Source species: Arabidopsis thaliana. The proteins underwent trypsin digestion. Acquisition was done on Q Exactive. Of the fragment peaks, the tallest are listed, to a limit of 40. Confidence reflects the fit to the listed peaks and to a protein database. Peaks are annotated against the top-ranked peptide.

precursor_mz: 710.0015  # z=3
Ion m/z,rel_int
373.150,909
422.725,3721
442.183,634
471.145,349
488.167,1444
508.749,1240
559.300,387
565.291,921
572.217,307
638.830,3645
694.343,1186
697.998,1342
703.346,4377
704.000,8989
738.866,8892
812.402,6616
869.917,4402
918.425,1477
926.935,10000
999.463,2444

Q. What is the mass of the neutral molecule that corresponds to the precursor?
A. 2126.983 Da, i.e. (m/z − 1.00728) × 3.

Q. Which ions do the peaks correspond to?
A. y5 = 559.300, y7(2+) +ER = 422.725, y9(2+) +GD = 508.749, y10(2+) +L = 565.291, y11(2+) +F = 638.830, y12(2+) +E = 703.346, y13(2+) +A = 738.866, y14(2+) +F = 812.402, y15(2+) +D = 869.917, y16(2+) +N = 926.935, y9-17 = 999.463, y12-18(2+) = 694.343, y16-17(2+) = 918.425, b3-17 = 373.150, p-18(3+) = 704.000

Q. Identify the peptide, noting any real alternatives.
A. QFNDFAEFLGDERAQNAR
Estimated confidence: near certain, 99%

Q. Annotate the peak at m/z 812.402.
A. The ion y14(2+) accounts for m/z 812.402: the last 14 residues (FAEFLGDERAQNAR), charge 2+.

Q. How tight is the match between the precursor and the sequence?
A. Using the theoretical m/z of 709.9996, one obtains an error of +2.7 ppm.

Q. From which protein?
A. Peptidyl-prolyl cis-trans isomerase CYP28, chloroplastic (CYP28, O65220), residues 234 to 251 (shared; other genes: 3).